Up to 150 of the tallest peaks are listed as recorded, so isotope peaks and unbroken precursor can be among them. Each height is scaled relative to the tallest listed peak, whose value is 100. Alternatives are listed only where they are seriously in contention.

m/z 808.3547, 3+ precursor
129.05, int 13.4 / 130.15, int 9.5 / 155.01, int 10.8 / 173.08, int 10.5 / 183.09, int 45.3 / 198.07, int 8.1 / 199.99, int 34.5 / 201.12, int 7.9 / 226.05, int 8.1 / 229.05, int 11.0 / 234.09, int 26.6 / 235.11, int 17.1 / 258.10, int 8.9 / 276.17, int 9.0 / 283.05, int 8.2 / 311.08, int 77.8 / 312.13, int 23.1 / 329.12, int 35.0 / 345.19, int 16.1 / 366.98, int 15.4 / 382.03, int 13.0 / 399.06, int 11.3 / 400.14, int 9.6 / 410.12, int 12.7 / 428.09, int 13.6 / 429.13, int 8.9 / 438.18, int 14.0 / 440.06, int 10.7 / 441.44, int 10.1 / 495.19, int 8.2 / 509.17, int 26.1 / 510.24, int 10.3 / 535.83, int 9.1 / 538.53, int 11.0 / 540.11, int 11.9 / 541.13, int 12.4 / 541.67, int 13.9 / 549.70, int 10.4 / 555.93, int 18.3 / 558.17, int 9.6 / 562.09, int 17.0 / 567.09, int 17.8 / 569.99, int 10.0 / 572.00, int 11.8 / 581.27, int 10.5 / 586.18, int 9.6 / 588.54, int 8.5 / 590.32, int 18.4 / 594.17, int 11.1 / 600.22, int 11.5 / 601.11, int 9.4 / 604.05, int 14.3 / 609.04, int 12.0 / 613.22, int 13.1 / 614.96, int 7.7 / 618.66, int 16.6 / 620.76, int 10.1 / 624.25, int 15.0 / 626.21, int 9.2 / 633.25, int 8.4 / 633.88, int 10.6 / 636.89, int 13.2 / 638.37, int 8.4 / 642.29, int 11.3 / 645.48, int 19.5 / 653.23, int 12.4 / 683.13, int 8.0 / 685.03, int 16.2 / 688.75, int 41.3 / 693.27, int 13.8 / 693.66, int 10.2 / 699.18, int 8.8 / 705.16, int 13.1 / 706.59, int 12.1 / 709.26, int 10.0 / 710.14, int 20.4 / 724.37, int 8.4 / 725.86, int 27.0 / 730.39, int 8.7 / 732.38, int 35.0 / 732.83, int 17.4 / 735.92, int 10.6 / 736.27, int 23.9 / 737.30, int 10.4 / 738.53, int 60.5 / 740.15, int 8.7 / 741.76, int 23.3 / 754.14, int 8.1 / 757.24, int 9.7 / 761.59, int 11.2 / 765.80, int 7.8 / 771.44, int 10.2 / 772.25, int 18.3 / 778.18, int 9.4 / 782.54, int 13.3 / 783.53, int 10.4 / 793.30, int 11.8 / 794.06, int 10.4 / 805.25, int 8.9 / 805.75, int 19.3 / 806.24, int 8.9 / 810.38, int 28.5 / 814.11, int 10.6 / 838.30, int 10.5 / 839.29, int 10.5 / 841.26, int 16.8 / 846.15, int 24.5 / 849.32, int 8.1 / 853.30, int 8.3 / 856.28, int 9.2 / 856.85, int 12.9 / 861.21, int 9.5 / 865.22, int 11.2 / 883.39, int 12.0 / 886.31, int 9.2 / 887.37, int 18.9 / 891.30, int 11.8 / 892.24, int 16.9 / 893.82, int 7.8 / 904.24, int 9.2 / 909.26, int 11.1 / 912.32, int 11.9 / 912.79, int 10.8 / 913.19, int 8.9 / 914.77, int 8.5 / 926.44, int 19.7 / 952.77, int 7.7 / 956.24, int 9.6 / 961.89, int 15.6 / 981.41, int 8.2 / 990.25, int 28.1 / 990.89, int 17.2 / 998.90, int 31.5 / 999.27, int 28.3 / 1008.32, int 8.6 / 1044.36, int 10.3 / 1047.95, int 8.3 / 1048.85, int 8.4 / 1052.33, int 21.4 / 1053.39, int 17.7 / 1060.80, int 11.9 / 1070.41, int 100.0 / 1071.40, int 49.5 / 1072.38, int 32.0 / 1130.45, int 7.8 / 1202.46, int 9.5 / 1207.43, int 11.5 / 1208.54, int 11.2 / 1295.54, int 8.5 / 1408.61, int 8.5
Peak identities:
- 234.09: y2 +SK
- 509.17: y4 +FQ
- 624.25: y5 +D
- 771.44: y6 +F
- 886.31: y7 +D
- 1070.41: y9 +PS
- 1207.43: y10 +H
- 1408.61: y12 +NS
- 805.25: y14++ +SN
- 912.79: y16++ +NT
- 998.90: y18++ +GN
- 1047.95: y19++ +V
- 329.12: b3 +EAQ
- 428.09: b4 +V
- 725.86: b14++
- 183.09: b2-H2O
- 311.08: b3-H2O
- 173.08: a2
- 609.04: b12++ or y16+++
- 510.24: y4 13C
- 1071.40: y9 13C
Candidate peptides:
  EAQVGNNTSNNSHPSDFDFQSK [confident]
Modifications: none; Intensity explained: 24%; Backbone bonds with an ion: 13 of 21; From protein: Thylakoid lumen protein (Tery_3424, Q10Z04); Location: 59-80; Protein's organism: Trichodesmium erythraeum; Neutral mass: 2422.042 Da; Stretches of unproven order: E1-Q3, G5-N6, N7-T8, S9-N10, N11-S12, F19-Q20, S21-K22

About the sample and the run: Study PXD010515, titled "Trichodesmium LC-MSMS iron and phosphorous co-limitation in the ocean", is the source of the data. The biological source of the sample is Trichodesmium erythraeum IMS101. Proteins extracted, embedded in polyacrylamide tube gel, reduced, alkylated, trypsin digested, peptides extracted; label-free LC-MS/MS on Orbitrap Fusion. Digest: trypsin. Spectrometer: Orbitrap Fusion. Low-resolution MS/MS; allow 0.5 m/z on fragment masses.